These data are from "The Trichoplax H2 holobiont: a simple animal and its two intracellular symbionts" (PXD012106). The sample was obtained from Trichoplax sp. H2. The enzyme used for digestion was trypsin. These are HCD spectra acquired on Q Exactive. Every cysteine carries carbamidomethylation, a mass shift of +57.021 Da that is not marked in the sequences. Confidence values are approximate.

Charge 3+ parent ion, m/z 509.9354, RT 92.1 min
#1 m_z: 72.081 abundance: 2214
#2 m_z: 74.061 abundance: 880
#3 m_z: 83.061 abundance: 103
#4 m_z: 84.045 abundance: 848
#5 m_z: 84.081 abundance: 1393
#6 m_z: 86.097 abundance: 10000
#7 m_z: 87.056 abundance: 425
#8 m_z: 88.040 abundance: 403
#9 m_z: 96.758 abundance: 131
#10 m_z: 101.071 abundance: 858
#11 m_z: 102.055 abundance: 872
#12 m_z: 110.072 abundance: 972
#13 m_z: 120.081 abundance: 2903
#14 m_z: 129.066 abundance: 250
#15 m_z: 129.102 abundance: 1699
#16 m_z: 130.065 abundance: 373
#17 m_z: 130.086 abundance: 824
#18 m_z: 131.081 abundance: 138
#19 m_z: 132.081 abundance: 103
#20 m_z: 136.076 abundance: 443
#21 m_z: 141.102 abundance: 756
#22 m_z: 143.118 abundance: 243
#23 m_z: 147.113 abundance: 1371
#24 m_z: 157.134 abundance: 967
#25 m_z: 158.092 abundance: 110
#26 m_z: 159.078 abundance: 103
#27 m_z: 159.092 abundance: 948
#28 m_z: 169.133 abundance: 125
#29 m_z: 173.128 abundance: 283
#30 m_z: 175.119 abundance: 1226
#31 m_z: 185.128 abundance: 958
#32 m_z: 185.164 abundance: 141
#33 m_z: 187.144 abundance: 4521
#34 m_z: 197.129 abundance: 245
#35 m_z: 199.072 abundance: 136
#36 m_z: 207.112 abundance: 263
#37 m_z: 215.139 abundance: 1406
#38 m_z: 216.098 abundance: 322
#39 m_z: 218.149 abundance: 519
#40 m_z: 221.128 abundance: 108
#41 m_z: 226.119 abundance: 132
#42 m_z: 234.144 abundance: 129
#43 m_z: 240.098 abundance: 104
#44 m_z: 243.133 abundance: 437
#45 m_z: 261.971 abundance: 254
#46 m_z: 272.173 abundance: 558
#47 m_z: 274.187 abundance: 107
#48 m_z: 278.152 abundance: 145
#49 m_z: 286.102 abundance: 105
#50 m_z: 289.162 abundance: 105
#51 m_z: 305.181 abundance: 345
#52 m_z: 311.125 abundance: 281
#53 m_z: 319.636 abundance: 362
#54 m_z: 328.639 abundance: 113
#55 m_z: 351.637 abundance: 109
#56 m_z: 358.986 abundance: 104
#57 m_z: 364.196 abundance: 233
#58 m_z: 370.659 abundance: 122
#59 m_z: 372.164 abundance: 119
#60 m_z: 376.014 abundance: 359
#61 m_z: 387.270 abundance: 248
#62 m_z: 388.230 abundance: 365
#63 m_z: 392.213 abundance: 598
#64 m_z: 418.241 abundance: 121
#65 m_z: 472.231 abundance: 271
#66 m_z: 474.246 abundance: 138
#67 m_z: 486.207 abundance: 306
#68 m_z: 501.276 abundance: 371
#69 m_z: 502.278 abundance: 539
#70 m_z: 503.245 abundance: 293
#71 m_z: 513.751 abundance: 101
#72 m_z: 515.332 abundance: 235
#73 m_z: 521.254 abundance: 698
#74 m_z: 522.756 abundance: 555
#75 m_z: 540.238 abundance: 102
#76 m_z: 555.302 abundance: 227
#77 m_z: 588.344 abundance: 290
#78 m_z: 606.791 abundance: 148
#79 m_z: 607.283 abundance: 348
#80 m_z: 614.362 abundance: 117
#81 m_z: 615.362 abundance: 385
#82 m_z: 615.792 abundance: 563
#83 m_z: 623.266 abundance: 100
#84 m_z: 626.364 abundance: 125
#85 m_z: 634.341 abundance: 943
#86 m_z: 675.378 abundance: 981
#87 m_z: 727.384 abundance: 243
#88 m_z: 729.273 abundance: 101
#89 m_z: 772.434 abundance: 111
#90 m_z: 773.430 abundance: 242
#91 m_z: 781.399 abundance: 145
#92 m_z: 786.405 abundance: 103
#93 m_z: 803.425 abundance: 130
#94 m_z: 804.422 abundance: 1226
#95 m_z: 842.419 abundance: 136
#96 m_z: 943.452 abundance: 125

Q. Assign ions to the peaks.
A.
86.097,immonium L/I
84.081,immonium K-NH3
175.119,y1
110.072,immonium H
157.134,a2
185.128,b2
159.092,immonium W
74.061,immonium T
615.792,y10^2
522.756,y9^2
88.040,immonium D
607.283,y10-NH3^2
472.231,y8^2
727.384,y6
364.196,y6^2
555.302,y4
606.791,y10-H2O^2
278.152,y4^2
842.419,y7
943.452,y8
418.241,y3
158.092,y1-NH3
513.751,y9-H2O^2

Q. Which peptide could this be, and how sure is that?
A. LAIWTTDATHKDR
Estimated probability: 0.99
Could also be: none
Probable co-eluting peptide: SFHNCTFLESSAK [z=3] - y1 147.113, y2 218.149, y3 305.181, b3 372.164, y4 392.213, b4 486.207, y5 521.254, y6 634.341